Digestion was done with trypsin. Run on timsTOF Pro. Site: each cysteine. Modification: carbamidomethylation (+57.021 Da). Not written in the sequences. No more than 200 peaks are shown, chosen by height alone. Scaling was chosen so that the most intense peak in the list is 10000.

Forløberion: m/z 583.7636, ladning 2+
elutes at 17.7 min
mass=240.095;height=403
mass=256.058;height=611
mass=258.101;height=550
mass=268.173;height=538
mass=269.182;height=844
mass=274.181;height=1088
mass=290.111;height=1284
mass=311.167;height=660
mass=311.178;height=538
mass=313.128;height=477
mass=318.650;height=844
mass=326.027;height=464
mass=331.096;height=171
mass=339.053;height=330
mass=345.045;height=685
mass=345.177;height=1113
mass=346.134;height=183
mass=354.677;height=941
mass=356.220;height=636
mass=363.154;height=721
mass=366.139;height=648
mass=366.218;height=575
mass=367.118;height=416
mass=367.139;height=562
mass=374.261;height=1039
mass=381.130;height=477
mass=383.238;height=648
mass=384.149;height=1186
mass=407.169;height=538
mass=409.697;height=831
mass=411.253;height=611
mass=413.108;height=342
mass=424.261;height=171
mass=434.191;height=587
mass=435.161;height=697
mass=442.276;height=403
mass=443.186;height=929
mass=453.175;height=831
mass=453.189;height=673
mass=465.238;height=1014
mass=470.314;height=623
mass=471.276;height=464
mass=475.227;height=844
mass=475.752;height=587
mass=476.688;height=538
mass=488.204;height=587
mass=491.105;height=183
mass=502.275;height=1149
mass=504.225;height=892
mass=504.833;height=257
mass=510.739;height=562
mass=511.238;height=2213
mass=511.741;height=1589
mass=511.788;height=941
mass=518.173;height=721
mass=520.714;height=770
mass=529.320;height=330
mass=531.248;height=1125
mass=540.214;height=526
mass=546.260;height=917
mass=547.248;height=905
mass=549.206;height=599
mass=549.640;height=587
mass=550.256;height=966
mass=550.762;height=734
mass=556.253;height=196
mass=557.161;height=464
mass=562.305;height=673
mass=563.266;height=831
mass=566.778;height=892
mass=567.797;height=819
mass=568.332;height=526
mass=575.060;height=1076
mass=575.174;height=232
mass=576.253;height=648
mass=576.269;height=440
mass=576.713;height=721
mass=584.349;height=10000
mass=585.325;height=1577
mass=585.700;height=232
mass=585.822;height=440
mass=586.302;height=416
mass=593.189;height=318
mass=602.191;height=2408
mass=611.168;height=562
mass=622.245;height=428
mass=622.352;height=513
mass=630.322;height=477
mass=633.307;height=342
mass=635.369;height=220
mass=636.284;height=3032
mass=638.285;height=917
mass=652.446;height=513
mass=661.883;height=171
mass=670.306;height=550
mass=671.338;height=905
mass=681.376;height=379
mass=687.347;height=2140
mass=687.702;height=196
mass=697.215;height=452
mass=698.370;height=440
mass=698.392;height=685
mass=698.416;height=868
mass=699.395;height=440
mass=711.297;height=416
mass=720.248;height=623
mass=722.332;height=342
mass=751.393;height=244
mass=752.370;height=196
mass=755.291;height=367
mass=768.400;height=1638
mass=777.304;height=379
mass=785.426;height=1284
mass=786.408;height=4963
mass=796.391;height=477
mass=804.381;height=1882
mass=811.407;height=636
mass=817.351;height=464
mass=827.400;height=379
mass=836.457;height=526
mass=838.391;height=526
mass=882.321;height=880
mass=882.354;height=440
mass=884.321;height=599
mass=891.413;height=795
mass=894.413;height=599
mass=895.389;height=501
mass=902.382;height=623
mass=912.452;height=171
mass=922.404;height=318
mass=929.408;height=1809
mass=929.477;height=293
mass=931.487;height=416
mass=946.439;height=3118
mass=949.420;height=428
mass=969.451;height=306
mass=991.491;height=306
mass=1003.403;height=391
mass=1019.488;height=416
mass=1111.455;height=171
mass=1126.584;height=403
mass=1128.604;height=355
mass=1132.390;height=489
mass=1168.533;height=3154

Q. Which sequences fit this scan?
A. GYCVRPASQE (firm)

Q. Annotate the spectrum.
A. b5²⁺ 318.650 | y3 363.154 | b3 381.130 | y4 434.191 | y5 531.248 | y9-H2O²⁺ 546.260 | b5 636.284 | y6-NH3 670.306 | y6 687.347 | y7-H2O 768.400 | y7 786.408 | b7 804.381 | b8 891.413 | y8-NH3 929.408 | y8 946.439 | b9 1019.488

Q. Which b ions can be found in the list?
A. b3, b5, b7, b8 and b9.

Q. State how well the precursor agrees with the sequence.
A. Computed m/z 583.7666, giving -5.1 ppm error.